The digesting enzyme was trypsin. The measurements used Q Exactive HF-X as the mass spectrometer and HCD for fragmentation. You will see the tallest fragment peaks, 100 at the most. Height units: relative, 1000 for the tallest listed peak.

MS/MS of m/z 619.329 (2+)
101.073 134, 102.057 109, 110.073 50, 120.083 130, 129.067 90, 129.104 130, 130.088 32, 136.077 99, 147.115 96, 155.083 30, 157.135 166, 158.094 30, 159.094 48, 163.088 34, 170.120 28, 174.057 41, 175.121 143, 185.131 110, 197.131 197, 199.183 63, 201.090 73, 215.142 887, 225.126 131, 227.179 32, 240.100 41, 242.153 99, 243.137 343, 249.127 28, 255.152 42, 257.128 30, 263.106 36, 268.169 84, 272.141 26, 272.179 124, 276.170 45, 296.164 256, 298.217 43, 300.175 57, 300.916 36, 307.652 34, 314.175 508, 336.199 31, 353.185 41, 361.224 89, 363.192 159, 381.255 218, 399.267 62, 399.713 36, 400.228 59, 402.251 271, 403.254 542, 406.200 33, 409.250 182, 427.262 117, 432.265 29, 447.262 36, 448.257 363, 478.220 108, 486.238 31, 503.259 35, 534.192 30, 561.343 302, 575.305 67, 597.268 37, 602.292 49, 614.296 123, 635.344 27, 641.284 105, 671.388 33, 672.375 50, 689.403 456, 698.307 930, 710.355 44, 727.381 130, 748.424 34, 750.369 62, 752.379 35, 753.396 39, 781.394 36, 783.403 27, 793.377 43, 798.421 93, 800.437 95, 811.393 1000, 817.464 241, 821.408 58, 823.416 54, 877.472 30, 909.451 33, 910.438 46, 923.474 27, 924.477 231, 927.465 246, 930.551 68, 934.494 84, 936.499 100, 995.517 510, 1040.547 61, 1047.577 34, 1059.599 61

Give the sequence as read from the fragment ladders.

The precursor has m/z 619.329 and charge 2+, which gives a neutral mass of 1236.643 Da.

From a start of water plus a proton (19.018), the y ions read from the C-terminal end:
y1 147.115: +128.097 = K
y3 363.192: +216.077 = maybe C + L/I, or D + T, or E + S; order not shown
y4 478.220: +115.028 = D
y5 641.284: +163.064 = Y
y6 698.307: +57.023 = G
y7 811.393: +113.086 = L/I
y8 924.477: +113.084 = L/I
y9 995.517: +71.040 = A
MH+ minus the last y ion: 242.13 = maybe E + L/I, or K + N; order not shown

The b ladder begins at 1.007 (a proton) and is read from the N-terminus:
b2 243.137: +242.130 = maybe E + L/I, or K + N; order not shown
b3 314.175: +71.038 = A
b4 427.262: +113.087 = L/I

What the steps support is <gap 242.130>ALLGYD<gap 216.077>K; they leave the rest open. Leu and Ile weigh the same, so both are written L.

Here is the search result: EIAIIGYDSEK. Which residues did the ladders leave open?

242.130 = EI (calculated 242.127)
216.077 = SE (calculated 216.075)
Peptide mass: 1236.624 Da (calculated).

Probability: 0.99
Interpreted peaks: a1 102.057 | y1-H2O 129.104 | y1-NH3 130.088 | immonium Y 136.077 | y1 147.115 | int(IA-CO) 157.135 | int(IA) 185.131 | int(II-CO) 199.183 | a2 215.142 | b2-H2O 225.126 | int(II) 227.179 | b2 243.137 | b3-H2O 296.164 | int(IAI) 298.217 | b3 314.175 | y3 363.192 | a4 399.267 | y7^2 406.200 | b4-H2O 409.250 | b4 427.262 | int(IIGY) 447.262 | y4 478.220 | y5 641.284 | y6 698.307 | y7-H2O 793.377 | y7 811.393 | y8 924.477 | y9 995.517
Probably mixed in: KNNEQLAELQQLSSVR (3+), giving y1 175.121 | y3 361.224 | y4 448.257 | b4 486.238 | y5 561.343 | b5 614.296 | y6 689.403 | b6 727.381 | b7 798.421 | y7 817.464 | b8 927.465 | y8 930.551 | b9 1040.547 | y9 1059.599